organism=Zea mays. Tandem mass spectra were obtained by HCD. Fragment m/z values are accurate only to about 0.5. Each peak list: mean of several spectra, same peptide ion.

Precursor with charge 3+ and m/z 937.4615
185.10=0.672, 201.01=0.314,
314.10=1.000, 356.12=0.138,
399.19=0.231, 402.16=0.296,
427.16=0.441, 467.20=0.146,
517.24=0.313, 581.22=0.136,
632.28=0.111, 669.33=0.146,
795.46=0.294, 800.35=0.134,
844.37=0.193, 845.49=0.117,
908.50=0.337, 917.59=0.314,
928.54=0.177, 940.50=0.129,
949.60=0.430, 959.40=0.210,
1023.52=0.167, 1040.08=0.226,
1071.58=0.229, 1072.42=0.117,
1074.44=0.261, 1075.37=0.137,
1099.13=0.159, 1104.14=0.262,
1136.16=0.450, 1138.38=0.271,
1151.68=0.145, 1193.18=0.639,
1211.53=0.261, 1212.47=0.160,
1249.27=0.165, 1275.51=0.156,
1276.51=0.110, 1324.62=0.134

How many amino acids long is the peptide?
The peptide has 25 residues.

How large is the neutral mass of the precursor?
2809.363 Da, from (m/z − 1.00728) × 3.

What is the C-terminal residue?
Arginine, symbol R.

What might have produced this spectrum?
LAEIIEMIHTASLIHDDVIDDSGM(+15.99)R
Certainty: 0.99
Close rivals: n/a

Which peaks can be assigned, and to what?
185.10 b(2); 314.10 b(3); 399.19 a(4); 427.16 b(4); 581.22 y(5); 669.33 b(6); 800.35 b(7); 908.50 y(8); 940.50 y(17)-H2O²⁺; 949.60 y(17)²⁺; 1023.52 y(9); 1071.58 y(19)²⁺; 1136.16 y(20)²⁺; 1138.38 y(10); 1151.68 b(10); 1249.27 y(22)²⁺; 1275.51 y(11); 1276.51 y(11) isotope